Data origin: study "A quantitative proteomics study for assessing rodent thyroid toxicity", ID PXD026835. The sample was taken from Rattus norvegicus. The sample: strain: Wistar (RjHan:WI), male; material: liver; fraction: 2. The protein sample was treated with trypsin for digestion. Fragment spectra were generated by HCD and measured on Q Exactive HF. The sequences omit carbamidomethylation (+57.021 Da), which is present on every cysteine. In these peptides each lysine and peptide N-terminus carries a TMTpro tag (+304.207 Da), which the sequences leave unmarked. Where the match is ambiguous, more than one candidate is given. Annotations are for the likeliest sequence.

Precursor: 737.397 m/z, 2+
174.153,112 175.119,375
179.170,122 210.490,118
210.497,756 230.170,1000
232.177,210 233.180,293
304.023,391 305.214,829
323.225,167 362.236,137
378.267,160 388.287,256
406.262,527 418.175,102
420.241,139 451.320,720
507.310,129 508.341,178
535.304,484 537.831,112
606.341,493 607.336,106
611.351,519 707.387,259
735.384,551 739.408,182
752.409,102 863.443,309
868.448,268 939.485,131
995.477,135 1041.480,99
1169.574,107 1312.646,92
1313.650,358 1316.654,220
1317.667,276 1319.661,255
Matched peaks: y(1) +K 451.32, y(2) +C 611.35, y(3) +Q 739.41, y(4) +E 868.45, y(5) +A 939.49, b(1) +T 406.26, b(2) +E 535.30, b(3) +A 606.34, b(4) +E 735.38, b(5) +Q 863.44, a(1) 378.27, a(2) 507.31, a(4) 707.39, intact tag 305.21
Possible sequences:
1. TEAEQCK (confidence 0.99)
Share of listed intensity explained: 47% | Backbone bonds with an ion: 6 of 6 | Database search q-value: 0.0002 | Observed mass: 1472.779 Da | Order not fixed by the main ion series: none